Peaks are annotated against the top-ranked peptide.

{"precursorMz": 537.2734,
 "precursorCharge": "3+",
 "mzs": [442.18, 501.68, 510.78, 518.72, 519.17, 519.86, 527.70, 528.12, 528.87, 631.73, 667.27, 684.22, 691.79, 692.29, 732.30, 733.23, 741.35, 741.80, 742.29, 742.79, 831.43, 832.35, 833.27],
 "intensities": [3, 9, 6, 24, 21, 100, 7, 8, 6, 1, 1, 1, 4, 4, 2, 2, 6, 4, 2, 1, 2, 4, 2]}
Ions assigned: y11++ 691.79, y12++ +V 741.35
Likeliest peptide: KVDSQKLQDEYEK
Posterior probability: 90%
Elemental formula: C69H112N18O26 | Calculated mass: 1608.7995 Da | Cleavages seen: 2 of 12 | From protein: General transcription and DNA repair factor IIH helicase subunit XPD/RAD3 (RAD3, P06839) | Location: 276-288 | Organism: Saccharomyces cerevisiae | Order not fixed by the main ion series: D3-K13

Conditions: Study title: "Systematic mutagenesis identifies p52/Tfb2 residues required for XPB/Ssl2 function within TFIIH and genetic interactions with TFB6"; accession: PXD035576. The sample derives from Saccharomyces cerevisiae. Sample details: material: Rad3-protein A immunoprecipitate (TFIIH) from whole-cell extract; medium: CSM minus leucine; extract: IgG pull-down, TEV elution, trypsin digest. The proteins were cleaved with trypsin. MS used: Orbitrap Eclipse. Fragments were measured at unit resolution, so match them within 0.5 m/z.